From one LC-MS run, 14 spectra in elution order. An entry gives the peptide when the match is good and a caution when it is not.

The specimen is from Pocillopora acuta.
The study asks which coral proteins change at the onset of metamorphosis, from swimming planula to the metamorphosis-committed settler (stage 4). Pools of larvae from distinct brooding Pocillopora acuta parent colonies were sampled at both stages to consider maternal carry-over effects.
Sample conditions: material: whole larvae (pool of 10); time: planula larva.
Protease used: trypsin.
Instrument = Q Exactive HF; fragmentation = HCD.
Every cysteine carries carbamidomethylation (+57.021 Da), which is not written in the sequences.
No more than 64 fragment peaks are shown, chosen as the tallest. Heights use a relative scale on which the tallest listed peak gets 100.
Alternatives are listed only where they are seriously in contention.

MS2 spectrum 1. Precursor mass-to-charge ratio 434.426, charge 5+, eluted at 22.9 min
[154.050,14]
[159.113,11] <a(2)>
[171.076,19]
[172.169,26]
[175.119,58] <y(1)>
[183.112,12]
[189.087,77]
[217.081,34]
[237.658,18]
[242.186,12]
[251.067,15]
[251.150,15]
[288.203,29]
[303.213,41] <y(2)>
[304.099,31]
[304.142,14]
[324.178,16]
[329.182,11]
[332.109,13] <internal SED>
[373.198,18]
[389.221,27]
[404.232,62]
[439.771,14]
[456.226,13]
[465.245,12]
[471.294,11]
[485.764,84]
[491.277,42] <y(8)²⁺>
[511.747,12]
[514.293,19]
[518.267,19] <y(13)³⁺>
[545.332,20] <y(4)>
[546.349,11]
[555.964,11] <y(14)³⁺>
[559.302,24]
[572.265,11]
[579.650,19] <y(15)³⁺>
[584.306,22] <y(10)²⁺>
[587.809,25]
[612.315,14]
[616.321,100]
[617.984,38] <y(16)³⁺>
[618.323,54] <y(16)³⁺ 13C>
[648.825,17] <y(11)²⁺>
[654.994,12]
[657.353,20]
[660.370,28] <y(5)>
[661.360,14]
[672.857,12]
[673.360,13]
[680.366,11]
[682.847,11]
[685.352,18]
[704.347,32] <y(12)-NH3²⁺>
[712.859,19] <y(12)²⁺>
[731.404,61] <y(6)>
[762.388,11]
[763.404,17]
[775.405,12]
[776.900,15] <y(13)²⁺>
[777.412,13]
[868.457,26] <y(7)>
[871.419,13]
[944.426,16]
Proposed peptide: VSEDAIKQEADLHADIEKR at M+1
Estimated confidence: 99%
Calculated monoisotopic mass: 2166.0917 Da

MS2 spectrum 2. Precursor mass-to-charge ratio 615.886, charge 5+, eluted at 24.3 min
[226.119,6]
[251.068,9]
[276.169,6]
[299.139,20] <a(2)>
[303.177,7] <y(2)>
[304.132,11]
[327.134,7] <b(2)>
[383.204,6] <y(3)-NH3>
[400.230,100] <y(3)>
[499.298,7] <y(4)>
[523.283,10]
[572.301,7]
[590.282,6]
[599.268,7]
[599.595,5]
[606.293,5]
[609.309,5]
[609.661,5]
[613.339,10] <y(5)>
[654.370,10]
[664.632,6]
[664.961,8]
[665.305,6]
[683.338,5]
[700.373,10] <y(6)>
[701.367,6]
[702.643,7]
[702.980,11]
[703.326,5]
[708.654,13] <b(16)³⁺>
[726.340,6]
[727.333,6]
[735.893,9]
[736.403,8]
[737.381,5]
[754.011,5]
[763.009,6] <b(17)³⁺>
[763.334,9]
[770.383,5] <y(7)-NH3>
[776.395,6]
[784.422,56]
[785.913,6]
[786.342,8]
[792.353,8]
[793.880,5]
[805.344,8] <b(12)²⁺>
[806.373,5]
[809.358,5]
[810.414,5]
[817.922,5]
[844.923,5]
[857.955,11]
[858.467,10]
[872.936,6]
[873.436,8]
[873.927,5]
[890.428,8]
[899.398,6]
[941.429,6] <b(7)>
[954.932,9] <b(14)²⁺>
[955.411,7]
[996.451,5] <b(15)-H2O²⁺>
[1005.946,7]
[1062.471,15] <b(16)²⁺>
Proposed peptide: YYELDKEHPHCHWLTNYSSNVPQR at M+2
Estimated confidence: 98%
Calculated monoisotopic mass: 3072.3937 Da

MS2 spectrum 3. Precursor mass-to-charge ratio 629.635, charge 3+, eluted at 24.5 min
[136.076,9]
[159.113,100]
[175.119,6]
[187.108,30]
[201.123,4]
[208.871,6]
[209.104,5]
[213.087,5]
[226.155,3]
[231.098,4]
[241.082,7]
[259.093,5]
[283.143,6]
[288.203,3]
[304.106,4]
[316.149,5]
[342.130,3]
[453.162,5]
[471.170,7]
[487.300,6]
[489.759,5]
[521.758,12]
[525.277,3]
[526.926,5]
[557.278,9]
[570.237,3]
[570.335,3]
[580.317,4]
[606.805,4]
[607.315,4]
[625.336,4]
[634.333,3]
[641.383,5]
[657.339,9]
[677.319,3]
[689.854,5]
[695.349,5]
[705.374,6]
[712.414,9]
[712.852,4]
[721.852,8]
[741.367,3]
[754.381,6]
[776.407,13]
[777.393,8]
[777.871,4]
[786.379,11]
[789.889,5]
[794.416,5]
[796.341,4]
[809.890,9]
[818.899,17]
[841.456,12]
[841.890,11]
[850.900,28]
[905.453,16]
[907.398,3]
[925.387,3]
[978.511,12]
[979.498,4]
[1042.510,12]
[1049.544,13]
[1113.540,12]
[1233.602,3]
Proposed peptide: unassigned

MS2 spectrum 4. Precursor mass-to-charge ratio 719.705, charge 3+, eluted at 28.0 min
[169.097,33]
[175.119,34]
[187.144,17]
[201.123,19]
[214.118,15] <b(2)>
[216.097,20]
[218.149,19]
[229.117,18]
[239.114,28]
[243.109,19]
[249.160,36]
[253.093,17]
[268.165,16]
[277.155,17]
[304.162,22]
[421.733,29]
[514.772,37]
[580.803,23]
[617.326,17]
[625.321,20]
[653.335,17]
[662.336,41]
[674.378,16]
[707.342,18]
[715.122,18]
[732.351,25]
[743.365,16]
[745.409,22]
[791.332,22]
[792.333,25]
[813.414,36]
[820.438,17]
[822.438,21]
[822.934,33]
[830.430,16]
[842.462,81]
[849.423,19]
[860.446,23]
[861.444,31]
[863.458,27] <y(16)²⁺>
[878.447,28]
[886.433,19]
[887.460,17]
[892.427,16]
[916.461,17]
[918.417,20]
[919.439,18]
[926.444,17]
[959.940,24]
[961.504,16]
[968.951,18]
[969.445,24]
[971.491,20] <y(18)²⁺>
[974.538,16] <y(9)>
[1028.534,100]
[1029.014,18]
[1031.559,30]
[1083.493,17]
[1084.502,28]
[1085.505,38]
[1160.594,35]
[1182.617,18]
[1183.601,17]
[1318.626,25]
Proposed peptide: VNDTSLEDVAHEDAVATLKK at M+2
Estimated confidence: 25%

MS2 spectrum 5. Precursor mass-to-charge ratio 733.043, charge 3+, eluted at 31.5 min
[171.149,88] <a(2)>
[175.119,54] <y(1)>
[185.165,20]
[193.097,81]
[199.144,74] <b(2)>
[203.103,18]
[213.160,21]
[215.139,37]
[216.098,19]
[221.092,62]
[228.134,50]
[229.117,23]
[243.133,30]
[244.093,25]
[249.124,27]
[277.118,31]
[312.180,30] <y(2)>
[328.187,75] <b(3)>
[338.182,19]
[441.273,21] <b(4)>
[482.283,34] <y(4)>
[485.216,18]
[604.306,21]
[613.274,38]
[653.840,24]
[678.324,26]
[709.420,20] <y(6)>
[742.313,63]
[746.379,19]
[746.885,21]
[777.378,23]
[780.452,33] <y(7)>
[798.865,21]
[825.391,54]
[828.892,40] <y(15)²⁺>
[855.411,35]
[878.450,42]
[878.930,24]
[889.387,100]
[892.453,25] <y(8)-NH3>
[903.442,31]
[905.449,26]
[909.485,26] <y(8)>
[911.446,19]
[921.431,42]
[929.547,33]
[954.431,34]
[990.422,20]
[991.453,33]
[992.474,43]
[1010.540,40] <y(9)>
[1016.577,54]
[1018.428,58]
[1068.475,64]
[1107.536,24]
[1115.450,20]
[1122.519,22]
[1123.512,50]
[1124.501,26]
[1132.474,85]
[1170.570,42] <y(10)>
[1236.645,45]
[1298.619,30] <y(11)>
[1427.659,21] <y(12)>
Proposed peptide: VVEIVGTAEQCTEANLGIHR at M+1
Estimated confidence: 99%
Calculated monoisotopic mass: 2195.1005 Da

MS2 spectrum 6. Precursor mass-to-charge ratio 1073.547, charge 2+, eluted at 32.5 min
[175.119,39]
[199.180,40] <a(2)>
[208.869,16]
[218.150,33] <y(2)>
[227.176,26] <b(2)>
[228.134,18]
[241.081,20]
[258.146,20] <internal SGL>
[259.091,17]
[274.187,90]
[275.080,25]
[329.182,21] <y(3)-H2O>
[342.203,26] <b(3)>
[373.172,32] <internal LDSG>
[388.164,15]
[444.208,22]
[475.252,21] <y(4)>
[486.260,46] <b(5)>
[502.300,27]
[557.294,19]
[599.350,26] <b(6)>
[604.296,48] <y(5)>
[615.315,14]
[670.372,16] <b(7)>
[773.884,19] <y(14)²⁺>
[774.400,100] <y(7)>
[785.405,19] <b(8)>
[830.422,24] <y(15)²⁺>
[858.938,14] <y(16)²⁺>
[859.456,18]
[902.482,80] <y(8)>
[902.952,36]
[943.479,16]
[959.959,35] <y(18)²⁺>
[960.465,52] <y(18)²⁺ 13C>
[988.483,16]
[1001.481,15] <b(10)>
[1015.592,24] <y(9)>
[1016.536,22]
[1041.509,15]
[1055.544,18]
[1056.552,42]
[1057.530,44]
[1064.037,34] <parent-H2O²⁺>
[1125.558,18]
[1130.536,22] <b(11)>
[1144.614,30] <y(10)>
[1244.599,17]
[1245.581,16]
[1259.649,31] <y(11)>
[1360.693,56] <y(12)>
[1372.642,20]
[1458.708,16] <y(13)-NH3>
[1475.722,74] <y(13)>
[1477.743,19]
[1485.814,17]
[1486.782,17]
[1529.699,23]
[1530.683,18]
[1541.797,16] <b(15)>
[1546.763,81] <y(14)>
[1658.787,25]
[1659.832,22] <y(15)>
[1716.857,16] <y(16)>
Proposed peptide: LLDSGLADTDEIKGIEQEAK at M+1
Estimated confidence: 99%
Calculated monoisotopic mass: 2144.0849 Da

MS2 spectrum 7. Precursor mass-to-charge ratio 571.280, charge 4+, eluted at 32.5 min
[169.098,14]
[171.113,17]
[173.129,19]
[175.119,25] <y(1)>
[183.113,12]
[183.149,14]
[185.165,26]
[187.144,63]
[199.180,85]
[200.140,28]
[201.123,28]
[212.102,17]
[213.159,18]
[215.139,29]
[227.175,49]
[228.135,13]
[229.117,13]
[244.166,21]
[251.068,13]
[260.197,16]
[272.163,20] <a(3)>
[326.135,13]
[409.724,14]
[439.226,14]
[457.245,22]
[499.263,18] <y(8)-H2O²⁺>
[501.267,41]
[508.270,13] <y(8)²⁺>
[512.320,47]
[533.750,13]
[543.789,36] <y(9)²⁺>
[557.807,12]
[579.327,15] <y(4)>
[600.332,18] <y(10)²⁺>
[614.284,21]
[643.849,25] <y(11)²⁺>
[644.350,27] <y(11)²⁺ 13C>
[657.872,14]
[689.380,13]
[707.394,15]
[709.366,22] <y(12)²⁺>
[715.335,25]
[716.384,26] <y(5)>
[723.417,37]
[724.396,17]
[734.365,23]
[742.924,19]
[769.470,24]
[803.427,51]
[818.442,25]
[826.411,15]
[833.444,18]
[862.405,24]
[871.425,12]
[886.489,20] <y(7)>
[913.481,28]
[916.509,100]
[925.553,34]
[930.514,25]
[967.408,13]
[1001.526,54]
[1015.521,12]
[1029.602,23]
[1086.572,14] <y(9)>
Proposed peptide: EAVNTGYEMSLAEGLHFEKR at M+1
Estimated confidence: 90%
Calculated monoisotopic mass: 2280.0845 Da

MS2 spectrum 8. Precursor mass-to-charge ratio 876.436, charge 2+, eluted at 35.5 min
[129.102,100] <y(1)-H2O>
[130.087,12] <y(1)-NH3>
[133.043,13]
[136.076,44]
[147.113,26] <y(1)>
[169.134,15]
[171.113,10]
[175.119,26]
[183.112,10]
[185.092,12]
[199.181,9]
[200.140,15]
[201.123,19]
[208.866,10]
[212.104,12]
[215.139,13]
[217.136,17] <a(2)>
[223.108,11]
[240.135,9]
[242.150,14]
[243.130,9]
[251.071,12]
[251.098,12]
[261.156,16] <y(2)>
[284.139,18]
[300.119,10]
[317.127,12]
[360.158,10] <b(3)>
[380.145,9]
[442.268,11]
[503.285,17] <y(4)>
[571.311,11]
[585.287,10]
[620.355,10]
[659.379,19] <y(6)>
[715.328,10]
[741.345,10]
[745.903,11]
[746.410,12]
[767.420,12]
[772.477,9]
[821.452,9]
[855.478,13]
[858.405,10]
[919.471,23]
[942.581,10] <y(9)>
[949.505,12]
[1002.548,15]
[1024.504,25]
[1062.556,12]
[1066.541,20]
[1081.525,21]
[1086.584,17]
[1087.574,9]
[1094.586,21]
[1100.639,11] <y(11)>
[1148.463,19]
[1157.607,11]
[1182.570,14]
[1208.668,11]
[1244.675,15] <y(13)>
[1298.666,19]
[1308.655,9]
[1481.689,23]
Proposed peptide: IMDM(ox)GSGTGLLGVELNK at M+1
Estimated confidence: 98%
Calculated monoisotopic mass: 1749.8641 Da

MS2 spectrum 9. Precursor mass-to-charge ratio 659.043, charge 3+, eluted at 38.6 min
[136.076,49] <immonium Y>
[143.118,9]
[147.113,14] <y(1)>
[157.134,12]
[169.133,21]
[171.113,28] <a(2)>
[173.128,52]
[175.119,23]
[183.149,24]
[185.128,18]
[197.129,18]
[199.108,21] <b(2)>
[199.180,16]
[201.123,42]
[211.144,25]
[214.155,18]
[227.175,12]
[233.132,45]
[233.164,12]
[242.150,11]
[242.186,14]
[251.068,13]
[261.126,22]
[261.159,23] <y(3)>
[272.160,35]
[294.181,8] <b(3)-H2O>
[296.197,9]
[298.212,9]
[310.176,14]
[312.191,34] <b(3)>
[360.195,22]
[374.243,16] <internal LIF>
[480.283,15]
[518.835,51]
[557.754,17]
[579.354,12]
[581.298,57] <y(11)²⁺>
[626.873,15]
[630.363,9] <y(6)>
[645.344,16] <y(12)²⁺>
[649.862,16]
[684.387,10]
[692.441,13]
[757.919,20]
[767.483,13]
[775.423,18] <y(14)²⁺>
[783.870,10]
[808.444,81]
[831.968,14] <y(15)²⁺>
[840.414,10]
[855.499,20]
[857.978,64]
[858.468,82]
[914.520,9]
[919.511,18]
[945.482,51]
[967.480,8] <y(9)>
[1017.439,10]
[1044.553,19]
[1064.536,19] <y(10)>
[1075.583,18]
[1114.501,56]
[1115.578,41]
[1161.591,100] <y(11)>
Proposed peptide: TPLIFLKPPSSYLQQGGK at M+1
Estimated confidence: 99%
Calculated monoisotopic mass: 1973.0986 Da

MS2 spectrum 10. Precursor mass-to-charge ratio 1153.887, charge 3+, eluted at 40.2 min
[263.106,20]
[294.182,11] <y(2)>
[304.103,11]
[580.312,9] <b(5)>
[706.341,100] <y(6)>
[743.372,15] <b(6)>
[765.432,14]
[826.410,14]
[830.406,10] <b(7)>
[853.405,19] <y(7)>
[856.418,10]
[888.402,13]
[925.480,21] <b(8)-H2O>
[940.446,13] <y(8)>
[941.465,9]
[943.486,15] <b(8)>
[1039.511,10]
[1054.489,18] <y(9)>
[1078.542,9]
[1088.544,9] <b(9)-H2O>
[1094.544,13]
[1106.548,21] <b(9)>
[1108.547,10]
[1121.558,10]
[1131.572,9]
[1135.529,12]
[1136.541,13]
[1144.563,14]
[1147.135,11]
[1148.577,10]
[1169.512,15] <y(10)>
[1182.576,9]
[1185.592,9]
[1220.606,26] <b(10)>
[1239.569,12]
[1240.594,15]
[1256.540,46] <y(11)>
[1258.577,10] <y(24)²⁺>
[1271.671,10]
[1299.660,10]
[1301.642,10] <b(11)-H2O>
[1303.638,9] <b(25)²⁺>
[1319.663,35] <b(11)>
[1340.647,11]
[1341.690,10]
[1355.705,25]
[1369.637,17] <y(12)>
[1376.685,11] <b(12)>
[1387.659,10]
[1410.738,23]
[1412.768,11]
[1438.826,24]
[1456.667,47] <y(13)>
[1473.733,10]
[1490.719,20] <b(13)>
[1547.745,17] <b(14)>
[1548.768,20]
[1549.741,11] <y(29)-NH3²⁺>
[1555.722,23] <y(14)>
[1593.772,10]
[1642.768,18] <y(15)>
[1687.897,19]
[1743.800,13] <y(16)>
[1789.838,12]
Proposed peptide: ELTVHYSIYNVGNGPATSVSLSDNSFPADEFK at M+1
Estimated confidence: 99%
Calculated monoisotopic mass: 3457.6314 Da

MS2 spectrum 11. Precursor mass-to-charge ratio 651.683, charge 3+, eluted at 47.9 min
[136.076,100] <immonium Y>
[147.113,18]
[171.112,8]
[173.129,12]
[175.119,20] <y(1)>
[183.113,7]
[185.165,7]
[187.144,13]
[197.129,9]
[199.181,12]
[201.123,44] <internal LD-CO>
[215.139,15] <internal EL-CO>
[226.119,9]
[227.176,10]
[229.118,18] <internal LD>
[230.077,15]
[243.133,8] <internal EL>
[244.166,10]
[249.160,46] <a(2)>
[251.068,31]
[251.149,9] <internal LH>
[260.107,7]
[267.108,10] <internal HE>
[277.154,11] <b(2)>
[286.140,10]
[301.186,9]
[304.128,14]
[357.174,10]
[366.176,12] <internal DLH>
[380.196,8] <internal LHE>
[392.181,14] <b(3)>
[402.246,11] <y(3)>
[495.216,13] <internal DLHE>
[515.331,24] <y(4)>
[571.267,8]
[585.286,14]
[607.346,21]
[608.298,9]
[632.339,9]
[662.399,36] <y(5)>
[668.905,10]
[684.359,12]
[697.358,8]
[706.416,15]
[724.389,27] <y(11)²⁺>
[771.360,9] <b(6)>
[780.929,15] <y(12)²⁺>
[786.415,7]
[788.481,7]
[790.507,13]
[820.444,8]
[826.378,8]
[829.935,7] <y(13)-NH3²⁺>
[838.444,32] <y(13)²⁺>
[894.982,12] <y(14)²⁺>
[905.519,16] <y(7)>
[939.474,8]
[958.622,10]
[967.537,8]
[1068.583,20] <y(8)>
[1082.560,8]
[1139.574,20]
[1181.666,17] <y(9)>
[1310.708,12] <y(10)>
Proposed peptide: YLDLHELYDKFLNLR at M+1
Estimated confidence: 99%
Calculated monoisotopic mass: 1951.0203 Da

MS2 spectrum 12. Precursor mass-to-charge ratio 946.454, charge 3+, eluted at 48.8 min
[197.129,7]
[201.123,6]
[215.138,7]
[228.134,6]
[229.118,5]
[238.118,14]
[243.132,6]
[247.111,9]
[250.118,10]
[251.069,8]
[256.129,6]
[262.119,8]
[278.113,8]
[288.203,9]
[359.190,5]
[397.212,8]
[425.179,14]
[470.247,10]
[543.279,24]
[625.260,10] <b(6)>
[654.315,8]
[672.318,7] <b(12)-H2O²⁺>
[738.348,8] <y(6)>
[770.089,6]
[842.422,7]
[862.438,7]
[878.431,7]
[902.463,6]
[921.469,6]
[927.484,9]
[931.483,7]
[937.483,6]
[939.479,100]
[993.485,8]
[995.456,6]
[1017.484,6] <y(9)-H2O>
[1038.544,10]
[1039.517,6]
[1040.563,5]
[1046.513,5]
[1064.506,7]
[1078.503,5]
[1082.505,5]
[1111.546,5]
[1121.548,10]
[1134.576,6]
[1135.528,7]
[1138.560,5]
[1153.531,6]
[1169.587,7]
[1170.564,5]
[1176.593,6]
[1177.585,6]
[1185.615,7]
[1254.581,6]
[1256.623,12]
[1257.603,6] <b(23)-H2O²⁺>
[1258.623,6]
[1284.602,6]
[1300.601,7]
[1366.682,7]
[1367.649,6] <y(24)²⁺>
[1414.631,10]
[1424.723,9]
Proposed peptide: TPSHDSERLHSNVPENVPTSPYSER at M+2
Estimated confidence: 55%

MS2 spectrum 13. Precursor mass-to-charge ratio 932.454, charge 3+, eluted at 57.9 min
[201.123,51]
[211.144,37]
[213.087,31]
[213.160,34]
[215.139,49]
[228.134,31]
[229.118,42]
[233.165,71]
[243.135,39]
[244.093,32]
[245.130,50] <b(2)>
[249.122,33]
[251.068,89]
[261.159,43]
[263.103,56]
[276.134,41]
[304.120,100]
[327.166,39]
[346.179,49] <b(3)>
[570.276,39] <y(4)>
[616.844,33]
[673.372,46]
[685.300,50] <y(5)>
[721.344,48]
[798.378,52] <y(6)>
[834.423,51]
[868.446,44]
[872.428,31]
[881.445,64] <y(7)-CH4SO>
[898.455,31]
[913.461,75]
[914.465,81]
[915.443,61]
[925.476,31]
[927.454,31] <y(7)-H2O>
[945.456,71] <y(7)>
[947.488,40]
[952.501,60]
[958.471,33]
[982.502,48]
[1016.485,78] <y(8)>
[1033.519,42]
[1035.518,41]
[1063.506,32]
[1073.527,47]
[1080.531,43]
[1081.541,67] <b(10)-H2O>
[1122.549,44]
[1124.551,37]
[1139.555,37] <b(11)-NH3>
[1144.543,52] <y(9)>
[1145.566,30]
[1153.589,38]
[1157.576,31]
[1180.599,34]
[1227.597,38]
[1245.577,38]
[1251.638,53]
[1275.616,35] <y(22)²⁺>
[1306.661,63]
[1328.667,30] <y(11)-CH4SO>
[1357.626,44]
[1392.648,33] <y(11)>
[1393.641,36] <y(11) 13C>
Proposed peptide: LMTIVDPNNTGFVTFQAFLDFM(ox)TR at M+1
Estimated confidence: 30%
Alternative assignments: LMTIVDPN(deam)NTGFVTFQAFLDFM(ox)TR [30%]; LMTIVDPNN(deam)TGFVTFQAFLDFM(ox)TR [25%]
Deamidation and a 13C precursor both add about 1 Da.

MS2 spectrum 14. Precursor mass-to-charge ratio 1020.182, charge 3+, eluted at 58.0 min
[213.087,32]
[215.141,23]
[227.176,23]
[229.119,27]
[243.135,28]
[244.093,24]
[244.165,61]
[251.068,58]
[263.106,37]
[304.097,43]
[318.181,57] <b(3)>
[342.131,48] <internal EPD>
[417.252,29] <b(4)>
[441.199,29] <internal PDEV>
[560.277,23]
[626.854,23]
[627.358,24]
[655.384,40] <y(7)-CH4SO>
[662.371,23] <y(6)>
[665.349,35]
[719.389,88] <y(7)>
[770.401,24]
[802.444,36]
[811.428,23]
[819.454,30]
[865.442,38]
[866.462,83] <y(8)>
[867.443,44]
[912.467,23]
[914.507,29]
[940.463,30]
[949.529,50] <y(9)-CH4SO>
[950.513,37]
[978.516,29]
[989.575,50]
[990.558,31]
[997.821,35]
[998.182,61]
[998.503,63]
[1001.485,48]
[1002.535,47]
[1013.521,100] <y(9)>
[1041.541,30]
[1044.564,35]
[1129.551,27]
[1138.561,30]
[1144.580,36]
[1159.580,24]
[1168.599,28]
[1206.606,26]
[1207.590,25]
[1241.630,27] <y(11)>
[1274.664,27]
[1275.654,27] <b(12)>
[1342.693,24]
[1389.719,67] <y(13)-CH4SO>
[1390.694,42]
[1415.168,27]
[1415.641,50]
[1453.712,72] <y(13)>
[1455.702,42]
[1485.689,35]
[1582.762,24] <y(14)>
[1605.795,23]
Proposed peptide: GIFVFTPDPTVTSIEPDEVFFGGGLM(ox)LR at M+1
Estimated confidence: 90%
Calculated monoisotopic mass: 3056.5205 Da